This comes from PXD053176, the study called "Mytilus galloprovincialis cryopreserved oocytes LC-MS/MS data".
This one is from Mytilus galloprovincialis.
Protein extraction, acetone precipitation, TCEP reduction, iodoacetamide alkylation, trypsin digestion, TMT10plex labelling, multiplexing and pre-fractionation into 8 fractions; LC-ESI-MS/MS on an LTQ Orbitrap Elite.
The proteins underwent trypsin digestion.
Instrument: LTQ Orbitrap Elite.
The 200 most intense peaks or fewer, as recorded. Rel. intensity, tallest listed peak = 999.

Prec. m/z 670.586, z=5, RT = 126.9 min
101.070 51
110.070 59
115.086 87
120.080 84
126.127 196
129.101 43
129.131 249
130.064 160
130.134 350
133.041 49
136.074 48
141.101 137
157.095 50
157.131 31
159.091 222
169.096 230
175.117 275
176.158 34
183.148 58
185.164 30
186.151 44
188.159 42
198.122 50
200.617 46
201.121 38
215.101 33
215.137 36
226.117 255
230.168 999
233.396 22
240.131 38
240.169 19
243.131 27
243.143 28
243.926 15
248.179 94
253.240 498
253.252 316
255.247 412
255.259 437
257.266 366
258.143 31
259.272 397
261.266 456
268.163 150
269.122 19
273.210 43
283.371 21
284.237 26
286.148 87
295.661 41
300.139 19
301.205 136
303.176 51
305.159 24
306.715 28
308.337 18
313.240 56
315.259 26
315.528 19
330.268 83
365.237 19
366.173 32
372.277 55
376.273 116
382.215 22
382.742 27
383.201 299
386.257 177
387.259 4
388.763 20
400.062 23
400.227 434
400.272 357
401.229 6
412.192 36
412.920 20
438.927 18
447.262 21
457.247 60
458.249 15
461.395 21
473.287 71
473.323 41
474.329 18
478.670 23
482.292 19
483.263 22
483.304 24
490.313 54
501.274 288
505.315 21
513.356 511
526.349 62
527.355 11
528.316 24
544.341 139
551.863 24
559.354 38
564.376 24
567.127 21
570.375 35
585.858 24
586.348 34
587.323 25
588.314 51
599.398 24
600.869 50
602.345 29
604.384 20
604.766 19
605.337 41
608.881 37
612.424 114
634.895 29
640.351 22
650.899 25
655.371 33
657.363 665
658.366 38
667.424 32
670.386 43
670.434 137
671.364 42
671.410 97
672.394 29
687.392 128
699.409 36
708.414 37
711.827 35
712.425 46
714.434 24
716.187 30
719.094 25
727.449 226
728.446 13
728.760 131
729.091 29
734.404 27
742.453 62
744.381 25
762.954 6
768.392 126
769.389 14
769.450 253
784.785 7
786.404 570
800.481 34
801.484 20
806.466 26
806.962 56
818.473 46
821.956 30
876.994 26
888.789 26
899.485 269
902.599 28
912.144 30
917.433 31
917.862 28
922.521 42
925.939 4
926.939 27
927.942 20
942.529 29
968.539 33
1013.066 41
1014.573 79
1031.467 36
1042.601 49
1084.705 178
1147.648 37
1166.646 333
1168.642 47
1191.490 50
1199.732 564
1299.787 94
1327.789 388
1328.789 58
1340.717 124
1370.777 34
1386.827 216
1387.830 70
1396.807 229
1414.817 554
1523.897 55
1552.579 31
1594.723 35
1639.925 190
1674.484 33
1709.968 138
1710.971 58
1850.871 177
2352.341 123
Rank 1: [+229.1629]-AVLVDK[+229.1629]DQSPQWK[+229.1629]PAVIEGVTPQR, probability 0.99
Elemental formula: C143[13C]12H253N36[15N]3O42; Intensity explained: 60%; Bond coverage: 19 of 23; Protein's organism: Mytilus galloprovincialis; Residues the ladder does not order: P10-Q11, P14-V16, G19-V20
Assignments: 230.168 (whole tag) | 657.363 (y6) | 786.404 (y7) | 1199.732 (b7) | 1414.817 (b9) | 513.356 (b3) | 400.227 (y3) | 1327.789 (b8) | 400.272 (b2) | 130.134 (reporter ion) | 1166.646 (y11) | 383.201 (y3-NH3) | 501.274 (y4) | 175.117 (y1) | 899.485 (y8) | 226.117 (internal PQ) | 769.450 (internal PQWK[+229.1629]) | 129.131 (reporter ion) | 169.096 (internal PA) | 1396.807 (b9-H2O) | 727.449 (b5) | 159.091 (W immonium) | 1386.827 (a9) | 126.127 (reporter ion) | 1639.925 (b11) | 1084.705 (b6) | 268.163 (internal PAV) | 544.341 (internal WK[+229.1629]) | 1709.968 (y13) | 141.101 (internal PA-CO) | 301.205 (b1) | 768.392 (y7-H2O) | 612.424 (b4) | 1299.787 (a8) | 286.148 (y2-NH3) | 473.287 (internal DK[+229.1629]) | 1387.830 (a9 M+1) | 526.349 (internal K[+229.1629]PA) | 1328.789 (b8 M+1) | 1710.971 (y13 M+1) | 372.277 (a2) | 1523.897 (y12) | 588.314 (internal DK[+229.1629]D) | 101.070 (Q immonium) | 303.176 (y2) | 157.095 (internal GV) | 198.122 (internal PQ-CO) | 712.425 (internal WK[+229.1629]PA) | 200.617 (y3++) | 129.101 (internal GV-CO) | 273.210 (a1) | 240.131 (internal GVT-H2O) | 201.121 (internal VT) | 658.366 (y6 M+1) | 215.137 (internal IE-CO) | 412.192 (internal PQW) | 215.101 (internal VD) | 258.143 (internal GVT) | 672.394 (internal QWK[+229.1629]) | 243.131 (internal IE) | 483.263 (y4-H2O) | 382.215 (y3-H2O) | 769.389 (y7-H2O M+1) | 728.446 (b5 M+1) | 527.355 (internal K[+229.1629]PA M+1) | 401.229 (y3 M+1)